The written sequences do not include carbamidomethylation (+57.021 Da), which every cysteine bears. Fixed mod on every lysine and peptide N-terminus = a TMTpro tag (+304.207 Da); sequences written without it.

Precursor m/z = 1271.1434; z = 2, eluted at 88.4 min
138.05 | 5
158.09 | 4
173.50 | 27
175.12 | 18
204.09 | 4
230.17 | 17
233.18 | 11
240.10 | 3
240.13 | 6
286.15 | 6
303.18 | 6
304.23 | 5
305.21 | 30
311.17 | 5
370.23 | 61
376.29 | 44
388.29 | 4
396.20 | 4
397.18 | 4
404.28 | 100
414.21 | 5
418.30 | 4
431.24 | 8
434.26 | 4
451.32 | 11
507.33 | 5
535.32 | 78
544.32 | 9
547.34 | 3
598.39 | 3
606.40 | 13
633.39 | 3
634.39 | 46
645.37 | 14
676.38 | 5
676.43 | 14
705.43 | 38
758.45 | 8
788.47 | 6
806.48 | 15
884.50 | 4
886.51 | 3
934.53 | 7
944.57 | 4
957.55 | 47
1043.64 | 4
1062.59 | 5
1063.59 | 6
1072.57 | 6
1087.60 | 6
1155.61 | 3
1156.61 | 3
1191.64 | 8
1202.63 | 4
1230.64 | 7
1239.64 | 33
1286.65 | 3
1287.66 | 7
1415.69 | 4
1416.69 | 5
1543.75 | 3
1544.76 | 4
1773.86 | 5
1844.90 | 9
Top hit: VMVATQQEM(+15.99)MDAQLTLQQR
Estimated probability: 65%
Alternatives: VMVATQQEMM(+15.99)DAQLTLQQR - 35%
The doubt is over which residue is modified.
Protein match: NADH dehydrogenase [ubiquinone] 1 beta subcomplex subunit 7 (Ndufb7, D3ZLT1); Species: Rattus norvegicus
Fragment assignments under the best match: 404.28 = b1 | 535.32 = b2 | 957.55 = y8 | 634.39 = b3 | 376.29 = a1 | 705.43 = b4 | 305.21 = whole tag | 175.12 = y1 | 806.48 = b5 | 645.37 = y5 | 606.40 = a3 | 544.32 = y4 | 758.45 = y6 | 1191.64 = b8 | 431.24 = y3 | 934.53 = b6 | 286.15 = y2-NH3 | 1072.57 = y9 | 788.47 = b5-H2O | 1063.59 = b7 isotope | 303.18 = y2 | 507.33 = a2 | 414.21 = y3-NH3 | 1416.69 = y12-CH4SO isotope | 1062.59 = b7 | 158.09 = y1-NH3 | 1415.69 = y12-CH4SO | 1544.76 = y13-CH4SO isotope | 886.51 = y7 | 1286.65 = y11-CH4SO | 1543.75 = y13-CH4SO

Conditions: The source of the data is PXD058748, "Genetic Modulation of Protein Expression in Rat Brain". The sample originates from Rattus norvegicus. The sample: material: whole brain. Digestion was done with trypsin. Acquisition: HCD on Orbitrap Fusion.